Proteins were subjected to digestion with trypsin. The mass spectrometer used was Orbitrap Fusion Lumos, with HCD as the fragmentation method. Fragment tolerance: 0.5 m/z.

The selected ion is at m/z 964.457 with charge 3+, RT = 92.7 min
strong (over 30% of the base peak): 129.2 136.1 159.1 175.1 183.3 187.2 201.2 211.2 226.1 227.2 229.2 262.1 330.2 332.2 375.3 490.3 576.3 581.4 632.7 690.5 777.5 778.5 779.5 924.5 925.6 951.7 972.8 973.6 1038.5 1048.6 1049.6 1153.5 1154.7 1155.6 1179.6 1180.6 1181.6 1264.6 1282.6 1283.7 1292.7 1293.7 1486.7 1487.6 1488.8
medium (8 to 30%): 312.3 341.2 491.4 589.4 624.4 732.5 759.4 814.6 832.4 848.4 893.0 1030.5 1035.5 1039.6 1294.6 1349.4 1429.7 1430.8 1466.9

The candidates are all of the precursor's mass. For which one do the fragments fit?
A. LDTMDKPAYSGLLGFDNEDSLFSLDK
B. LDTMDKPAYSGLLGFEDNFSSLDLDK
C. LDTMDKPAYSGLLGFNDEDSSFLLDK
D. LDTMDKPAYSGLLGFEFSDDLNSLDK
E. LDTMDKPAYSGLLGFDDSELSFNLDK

B. Ion types: b and y; matched: 12 for A, 17 for B, 12 for C, 12 for D and 11 for E.

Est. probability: 99%
What each peak is:
* 129.2 = y1-H2O
* 136.1 = immonium Y
* 201.2 = a2
* 229.2 = b2
* 262.1 = y2
* 312.3 = b3-H2O
* 330.2 = b3
* 375.3 = y3
* 490.3 = y4
* 491.4 = y4+i
* 576.3 = b5
* 690.5 = y6
* 759.4 = y7-H2O
* 777.5 = y7
* 778.5 = y7+i
* 848.4 = y15-NH3(2+) or y15-H2O(2+)
* 924.5 = y8
* 1035.5 = b9
* 1038.5 = y9
* 1039.6 = y9+i
* 1153.5 = y10
* 1154.7 = y10+i
* 1179.6 = b11
* 1180.6 = b11+i
* 1282.6 = y11
* 1283.7 = y11+i
* 1292.7 = b12
* 1293.7 = b12+i
* 1429.7 = y12
* 1430.8 = y12+i
* 1486.7 = y13
* 1487.6 = y13+i